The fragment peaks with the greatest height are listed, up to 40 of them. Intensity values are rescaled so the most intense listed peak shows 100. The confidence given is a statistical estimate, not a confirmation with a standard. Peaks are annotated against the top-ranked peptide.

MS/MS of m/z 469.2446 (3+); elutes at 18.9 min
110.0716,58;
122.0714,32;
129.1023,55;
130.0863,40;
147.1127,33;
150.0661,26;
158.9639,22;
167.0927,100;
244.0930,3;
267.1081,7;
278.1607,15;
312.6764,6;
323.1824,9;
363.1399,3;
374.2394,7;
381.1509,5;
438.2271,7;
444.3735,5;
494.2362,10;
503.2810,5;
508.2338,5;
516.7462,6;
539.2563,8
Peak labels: y1 = 147.1127, y3 = 374.2394, y4 = 503.2810, b2 = 323.1824, b4 = 539.2563, b8++ = 516.7462, y1-H2O = 129.1023, y1-NH3 = 130.0863, b8-NH3++ = 508.2338, a1 = 167.0927, EN internal = 244.0930, HE internal = 267.1081, NHE-H2O internal = 363.1399, NHE internal = 381.1509, LNHE internal = 494.2362, imm. H = 110.0716
Matches:
#1 [Carbamidomethyl]-HKTDLNHENLK	40%
#2 H[Carbamidomethyl]KTDLNHENLK	35%
The fragments leave the site open.
Neutral mass: 1404.712 Da

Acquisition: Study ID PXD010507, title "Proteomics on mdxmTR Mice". Organism: Mus musculus. Muscle homogenised in ammonium bicarbonate, desalted, RapiGest denaturation, TCEP reduction, iodoacetamide alkylation, overnight trypsin digestion; nano-LC (Ultimate 3000, 120 min) on Q Exactive, DDA top-10, HCD NCE 30. Experimental condition: strain: mdxmTR; material: skeletal muscle. The proteins were cleaved with trypsin. MS instrument: Q Exactive.